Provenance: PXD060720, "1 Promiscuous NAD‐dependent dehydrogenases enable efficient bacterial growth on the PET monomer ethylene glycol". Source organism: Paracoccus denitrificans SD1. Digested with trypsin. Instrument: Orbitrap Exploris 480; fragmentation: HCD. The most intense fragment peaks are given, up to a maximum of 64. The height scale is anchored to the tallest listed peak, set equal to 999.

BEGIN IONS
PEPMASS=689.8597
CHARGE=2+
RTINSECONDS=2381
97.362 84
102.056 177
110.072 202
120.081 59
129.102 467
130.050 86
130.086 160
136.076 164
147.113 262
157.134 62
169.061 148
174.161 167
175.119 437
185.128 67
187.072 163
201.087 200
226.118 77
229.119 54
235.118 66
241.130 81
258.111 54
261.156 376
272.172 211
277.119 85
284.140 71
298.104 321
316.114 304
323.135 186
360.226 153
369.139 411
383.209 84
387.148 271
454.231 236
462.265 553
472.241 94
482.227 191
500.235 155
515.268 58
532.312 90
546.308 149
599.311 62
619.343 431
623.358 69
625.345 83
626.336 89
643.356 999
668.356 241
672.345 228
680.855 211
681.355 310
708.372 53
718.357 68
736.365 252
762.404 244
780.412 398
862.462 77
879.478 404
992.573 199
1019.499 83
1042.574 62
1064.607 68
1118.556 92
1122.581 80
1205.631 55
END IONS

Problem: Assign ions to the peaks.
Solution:
mz,ion
147.113,y(1)
261.156,y(2)
360.226,y(3)
546.308,y(4)
643.356,y(5)
780.412,y(6)
879.478,y(7)
992.573,y(8)
532.312,y(9)^2+
625.345,y(11)^2+
187.072,b(2)
316.114,b(3)
387.148,b(4)
500.235,b(5)
599.311,b(6)
736.365,b(7)
1019.499,b(9)
1118.556,b(10)
129.102,y(1)-H2O
130.086,y(1)-NH3
626.336,y(5)-NH3
862.462,y(7)-NH3
169.061,b(2)-H2O
298.104,b(3)-H2O
369.139,b(4)-H2O
482.227,b(5)-H2O
718.357,b(7)-H2O
102.056,a(1)
472.241,a(5)
708.372,a(7)
680.855,p-H2O^2+
681.355,p-NH3^2+
157.134,internal AI-CO
185.128,internal AI
201.087,internal EA
235.118,internal HP
284.140,internal PW
383.209,internal PWV
110.072,immonium H

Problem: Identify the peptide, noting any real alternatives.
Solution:
  EGEAIVHPWVNK, 99%

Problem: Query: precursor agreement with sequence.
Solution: Calculated m/z 689.8593 implies an error of +0.5 ppm.

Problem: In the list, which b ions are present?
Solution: b2, b3, b4, b5, b6, b7, b9 and b10.

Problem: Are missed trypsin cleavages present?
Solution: No missed sites.

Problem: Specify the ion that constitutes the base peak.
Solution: Peak at m/z 643.356, assigned y(5): the last 5 residues (PWVNK), charge 1+.